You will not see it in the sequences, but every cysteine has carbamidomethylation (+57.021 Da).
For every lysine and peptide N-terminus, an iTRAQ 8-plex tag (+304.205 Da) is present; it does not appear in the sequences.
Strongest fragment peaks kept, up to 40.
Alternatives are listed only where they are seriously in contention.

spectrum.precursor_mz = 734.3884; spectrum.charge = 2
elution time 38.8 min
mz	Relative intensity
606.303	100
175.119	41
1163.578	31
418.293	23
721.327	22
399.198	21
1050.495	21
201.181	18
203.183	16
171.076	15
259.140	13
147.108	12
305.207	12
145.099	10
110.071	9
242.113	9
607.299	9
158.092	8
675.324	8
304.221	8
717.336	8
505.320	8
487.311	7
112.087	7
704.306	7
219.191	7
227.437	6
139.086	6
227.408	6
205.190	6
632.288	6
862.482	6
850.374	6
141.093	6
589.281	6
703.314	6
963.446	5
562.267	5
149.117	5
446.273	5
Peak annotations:
175.119,y1 +R
446.273,y4 +GLT
606.303,y5 +C
721.327,y6 +N[+0.9840]
850.374,y7 +E
963.446,y8 +L
1050.495,y9 +S
418.293,b1 +L
505.320,b2 +S
862.482,b5 +LEN[+0.9840]
158.092,y1-NH3
259.140,y2-NH3
589.281,y5-NH3
703.314,y6-H2O
704.306,y6-NH3
487.311,b2-H2O
112.087,immonium R-NH3
Candidate peptides:
1. LSLEN[+0.9840]CGLTR 99%
Chemical formula: C54[13C]7H106N17[15N]O21S
Monoisotopic mass: 1466.7706 Da
Mass error: -5.7 ppm
Intensity explained: 55%
Precursor neutral mass: 1466.762 Da
Order not fixed by the main ion series: G7-T9

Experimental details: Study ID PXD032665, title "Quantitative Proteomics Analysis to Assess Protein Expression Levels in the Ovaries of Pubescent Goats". Sample organism: Capra hircus. Enzyme used for proteolysis: trypsin. MS/MS acquired on Q Exactive HF.